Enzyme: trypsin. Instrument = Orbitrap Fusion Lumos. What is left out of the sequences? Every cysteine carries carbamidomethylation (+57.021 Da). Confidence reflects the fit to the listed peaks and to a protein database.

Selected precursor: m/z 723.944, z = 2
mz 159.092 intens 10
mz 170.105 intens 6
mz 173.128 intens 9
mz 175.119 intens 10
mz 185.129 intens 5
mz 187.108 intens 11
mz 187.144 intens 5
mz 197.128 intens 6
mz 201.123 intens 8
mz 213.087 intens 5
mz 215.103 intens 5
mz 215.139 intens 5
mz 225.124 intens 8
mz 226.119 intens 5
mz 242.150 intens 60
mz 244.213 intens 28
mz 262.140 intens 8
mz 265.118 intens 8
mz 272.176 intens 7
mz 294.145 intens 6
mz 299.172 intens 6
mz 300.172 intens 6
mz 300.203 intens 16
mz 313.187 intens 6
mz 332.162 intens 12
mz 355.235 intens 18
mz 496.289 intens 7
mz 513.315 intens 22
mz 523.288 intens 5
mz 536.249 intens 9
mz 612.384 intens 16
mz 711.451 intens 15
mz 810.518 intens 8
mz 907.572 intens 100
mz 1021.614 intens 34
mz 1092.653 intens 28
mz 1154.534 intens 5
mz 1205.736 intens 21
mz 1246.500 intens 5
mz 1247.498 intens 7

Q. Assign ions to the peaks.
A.
175.12	y1 +R
513.32	y4 +PQI
612.38	y5 +V
711.45	y6 +V
810.52	y7 +V
907.57	y8 +P
1021.61	y9 +N
1092.65	y10 +A
1205.74	y11 +L
242.15	b2 +IQ
355.24	b3 +L
496.29	y4-NH3
225.12	b2-NH3
523.29	b5-NH3
185.13	int. LA
197.13	int. PV
226.12	int. PQ
299.17	int. LAN
313.19	int. QLA

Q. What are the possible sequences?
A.
#1 IQLANPVVVPQIR (high, 99%)

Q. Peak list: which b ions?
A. b2 and b3.

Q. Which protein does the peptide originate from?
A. Sec7 domain protein (EHI_103820, C4LVM4), residues 315 to 327.

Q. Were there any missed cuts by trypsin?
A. Missed sites: 0.